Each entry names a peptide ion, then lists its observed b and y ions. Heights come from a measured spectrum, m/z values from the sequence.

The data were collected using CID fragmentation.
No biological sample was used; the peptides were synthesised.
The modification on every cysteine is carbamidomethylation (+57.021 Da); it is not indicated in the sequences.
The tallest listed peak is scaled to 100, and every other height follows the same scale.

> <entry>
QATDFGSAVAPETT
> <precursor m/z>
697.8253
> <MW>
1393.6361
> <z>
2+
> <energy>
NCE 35
221.11,1 = y2
416.18,1 = b4
447.21,60 = y4
518.25,80 = y5
563.25,5 = b5
617.31,4 = y6
620.27,3 = b6
688.35,50 = y7
707.30,3 = b7
775.38,2 = y8
778.34,4 = b8
832.40,7 = y9
877.41,100 = b9
948.44,86 = b10
979.47,2 = y10
1094.50,2 = y11
1174.54,6 = b12
END

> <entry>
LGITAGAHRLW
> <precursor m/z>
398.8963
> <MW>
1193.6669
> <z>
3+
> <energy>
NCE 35
171.11,5 = b2
284.20,2 = b3
370.20,3 = y6^2+
405.72,5 = y7^2+
439.25,2 = b9^2+
456.28,39 = b5
513.30,58 = b6
541.30,100 = y10^2+
611.34,1 = y4
END

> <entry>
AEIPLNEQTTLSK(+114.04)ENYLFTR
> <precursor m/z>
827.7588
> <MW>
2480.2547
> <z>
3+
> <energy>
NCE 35
314.17,7 = b3
423.24,6 = y3
536.32,4 = y4
592.81,2 = y8^2+
636.32,7 = y9^2+
692.86,2 = y10^2+
699.38,4 = y5
743.39,2 = y11^2+
793.91,4 = y12^2+
813.43,4 = y6
857.94,2 = y13^2+
922.46,6 = y14^2+
942.47,4 = y7
973.48,2 = b16^2+
979.48,11 = y15^2+
1030.02,2 = b17^2+
1036.03,4 = y16^2+
1084.55,100 = y17^2+
1141.09,19 = y18^2+
END

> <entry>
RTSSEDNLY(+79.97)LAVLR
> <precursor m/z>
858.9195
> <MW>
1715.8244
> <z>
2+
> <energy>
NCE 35
258.16,6 = b2
288.20,13 = y2
345.19,6 = b3
387.27,9 = y3
395.67,2 = b7^2+
432.22,8 = b4
452.21,3 = b8^2+
458.31,17 = y4
521.28,5 = y8^2+
561.26,18 = b5
571.39,19 = y5
573.73,11 = b9^2+
630.27,11 = b10^2+
643.31,6 = y10^2+
665.79,4 = b11^2+
676.29,100 = b6
686.83,15 = y11^2+
715.32,10 = b12^2+
730.35,11 = y12^2+
771.86,12 = b13^2+
780.87,12 = y13^2+
790.33,15 = b7
814.42,69 = y6
903.42,16 = b8
927.51,14 = y7
1041.55,95 = y8
1146.45,14 = b9
1156.58,28 = y9
1259.53,17 = b10
1285.62,5 = y10
1330.57,20 = b11
1372.65,11 = y11
1429.64,20 = b12
1459.68,26 = y12
1542.72,27 = b13
1560.73,11 = y13
END

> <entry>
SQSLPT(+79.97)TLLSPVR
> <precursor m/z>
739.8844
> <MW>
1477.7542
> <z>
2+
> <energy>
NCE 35
216.10,5 = b2
303.13,8 = b3
342.72,3 = y6^2+
371.24,28 = y3
393.25,3 = y7^2+
416.21,13 = b4
458.27,100 = y4
483.75,2 = y8^2+
513.27,7 = b5
532.28,15 = y9^2+
571.36,27 = y5
588.82,9 = y10^2+
632.34,17 = y11^2+
684.44,21 = y6
694.28,22 = b6
696.37,28 = y12^2+
785.49,1 = y7
795.33,4 = b7
908.41,3 = b8
966.50,6 = y8
1021.50,12 = b9
1063.55,93 = y9
1108.53,5 = b10
1176.64,5 = y10
1263.67,14 = y11
1304.65,4 = b12
END

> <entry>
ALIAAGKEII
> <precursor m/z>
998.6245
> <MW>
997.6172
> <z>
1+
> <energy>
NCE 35
298.21,1 = b3
369.25,3 = b4
440.29,8 = b5
497.31,8 = b6
502.32,4 = y4
559.34,8 = y5
625.40,13 = b7
630.38,10 = y6
701.42,8 = y7
754.45,67 = b8
814.50,3 = y8
867.53,100 = b9
END

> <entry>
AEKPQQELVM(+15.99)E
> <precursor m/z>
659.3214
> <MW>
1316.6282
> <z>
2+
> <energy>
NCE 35
201.09,2 = b2
277.65,2 = b5^2+
295.10,65 = y2
329.18,14 = b3
394.16,22 = y3
426.23,1 = b4
507.25,14 = y4
512.28,6 = b9^2+
554.29,21 = b5
559.28,15 = y9^2+
585.79,62 = b10^2+
623.80,6 = y10^2+
636.29,14 = y5
682.35,14 = b6
764.35,7 = y6
811.39,23 = b7
924.48,28 = b8
989.46,68 = y8
1023.55,100 = b9
1117.56,6 = y9
1170.58,2 = b10
END

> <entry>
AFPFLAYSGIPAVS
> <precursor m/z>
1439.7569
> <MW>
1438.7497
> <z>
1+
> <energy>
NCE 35
576.32,2 = b5
630.35,2 = y7
647.36,2 = b6
793.41,2 = y8
810.42,7 = b7
864.45,2 = y9
897.45,6 = b8
954.47,14 = b9
977.53,2 = y10
1067.56,100 = b10
1124.60,4 = y11
1164.61,6 = b11
1221.65,12 = y12
1235.65,13 = b12
1334.71,82 = b13
END

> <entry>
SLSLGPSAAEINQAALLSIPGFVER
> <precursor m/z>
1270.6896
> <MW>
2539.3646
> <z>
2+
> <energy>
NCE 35
550.30,1 = y4
607.32,2 = y5
704.37,100 = y6
817.46,15 = y7
904.49,45 = y8
913.46,1 = b10
1017.57,25 = y9
1026.55,2 = b11
1042.06,5 = y20^2+
1070.57,5 = y21^2+
1130.66,14 = y10
1140.59,2 = b12
1170.63,4 = y23^2+
1201.69,12 = y11
1339.69,3 = b14
1400.79,4 = y13
1410.72,4 = b15
1514.83,14 = y14
1523.81,6 = b16
1627.92,6 = y15
1636.89,11 = b17
1723.92,4 = b18
1756.96,5 = y16
1828.00,4 = y17
1837.01,11 = b19
1899.03,1 = y18
END